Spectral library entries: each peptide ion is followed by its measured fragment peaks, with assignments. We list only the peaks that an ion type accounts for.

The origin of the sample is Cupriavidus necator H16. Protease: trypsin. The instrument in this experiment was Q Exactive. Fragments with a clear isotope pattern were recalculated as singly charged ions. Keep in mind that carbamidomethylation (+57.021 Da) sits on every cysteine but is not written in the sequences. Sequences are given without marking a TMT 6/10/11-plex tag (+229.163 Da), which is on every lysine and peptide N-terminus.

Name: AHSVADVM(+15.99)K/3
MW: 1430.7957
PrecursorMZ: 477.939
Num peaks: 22
110.072 23 imm H
219.638 43 b2 2+
230.172 89 intact tag
273.214 10 a1
301.209 25 b1
376.278 66 y1
410.273 10 a2
438.268 54 b2
459.315 50 y2-CH4SO
507.290 59 b3-H2O
523.314 30 y2
525.301 100 b3
558.382 15 y3-CH4SO
596.375 46 a4
606.360 13 b4-H2O
622.383 6 y3
624.370 23 b4
673.414 14 y4-CH4SO
695.407 14 b5
744.448 15 y5-CH4SO
792.425 8 b6-H2O
810.434 55 b6
Conf.: very high

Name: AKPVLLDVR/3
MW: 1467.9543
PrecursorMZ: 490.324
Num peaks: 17
112.088 8 imm R-NH3
158.093 14 y1-NH3
175.120 49 y1
230.171 55 intact tag
257.162 6 y2-NH3
273.214 5 a1
274.189 100 y2
301.209 10 b1
630.473 12 a2
658.468 9 b2
811.504 5 y7
826.594 11 a4
854.590 20 b4
939.679 6 a5
967.674 20 b5
1080.757 6 b6
1195.785 66 b7
Conf.: very high

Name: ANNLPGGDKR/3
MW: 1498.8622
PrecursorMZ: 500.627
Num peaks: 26
112.088 2 imm R-NH3
158.093 2 y1-NH3
175.120 10 y1
229.094 3 internal-NN
230.171 21 intact tag
273.213 3 a1
301.209 6 b1
327.131 2 internal-PGGD
415.252 9 b2
515.352 2 y2-NH3
529.295 28 b3
532.379 59 y2
614.384 7 a4
630.380 1 y3-NH3
642.379 10 b4
744.421 3 y5-NH3
761.447 2 y5
841.475 10 y6-NH3
858.501 19 y6
951.476 1 b8-NH3
968.501 10 b8
971.589 2 y7
1085.628 1 y8
1199.672 3 y9
1325.753 1 b9
1499.874 100 p
Conf.: very high

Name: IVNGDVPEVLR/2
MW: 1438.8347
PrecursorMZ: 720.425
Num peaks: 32
102.056 3 imm E
112.088 2 imm R-NH3
158.093 4 y1-NH3
175.120 26 y1
199.108 4 internal-PE-CO
227.104 13 internal-PE
230.171 58 intact tag
271.178 4 y2-NH3
288.204 3 y2
315.261 20 a1
326.172 11 internal-VPE
343.256 27 b1
370.246 2 y3-NH3
386.168 2 internal-VNGD
387.273 9 y3
414.329 2 a2
439.256 2 internal-PEVL
442.324 9 b2
556.368 4 b3
596.342 5 y5-NH3
613.367 8 y5
711.912 3 p-NH3 2+
712.437 41 y6
728.415 37 b5
827.484 15 b6
884.486 3 y8
981.501 2 y9-NH3
998.527 8 y9
1053.581 8 b8
1097.597 19 y10
1152.647 4 b9
1439.844 100 p
Conf.: very high

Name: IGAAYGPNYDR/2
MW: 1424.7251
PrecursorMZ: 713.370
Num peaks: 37
112.088 6 imm R-NH3
136.076 18 imm Y
155.082 3 internal-GP
158.093 8 y1-NH3
175.120 56 y1
212.104 8 internal-PN
230.171 83 intact tag
269.126 3 internal-GPN
273.121 5 y2-NH3
290.147 2 y2
315.261 20 a1
343.256 15 b1
375.168 3 internal-PNY
400.277 10 b2
432.188 2 internal-YGPN
436.185 3 y3-NH3
443.319 6 a3
471.314 15 b3
490.195 3 internal-PNYD
514.356 5 a4
542.352 24 b4
550.225 4 y4-NH3
647.281 3 y5-NH3
664.306 3 y5
677.420 6 a5
704.296 5 y6-NH3
704.363 2 p-H2O 2+
705.416 13 b5
721.327 7 y6
762.436 20 b6
884.390 6 y7
955.425 6 y8
973.531 7 b8
1026.461 4 y9
1083.487 29 y10
1251.614 7 b10
1425.726 100 p
Conf.: very high

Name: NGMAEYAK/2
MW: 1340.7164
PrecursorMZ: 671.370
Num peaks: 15
104.054 7 imm M
136.076 14 imm Y
230.171 100 intact tag
344.214 9 b1
376.278 28 y1
401.237 11 b2
447.319 9 y2
504.284 8 a3
532.285 13 b3
603.321 7 b4
610.386 12 y3
732.364 18 b5
739.431 7 y4
810.469 8 y5
895.435 9 b6
Conf.: high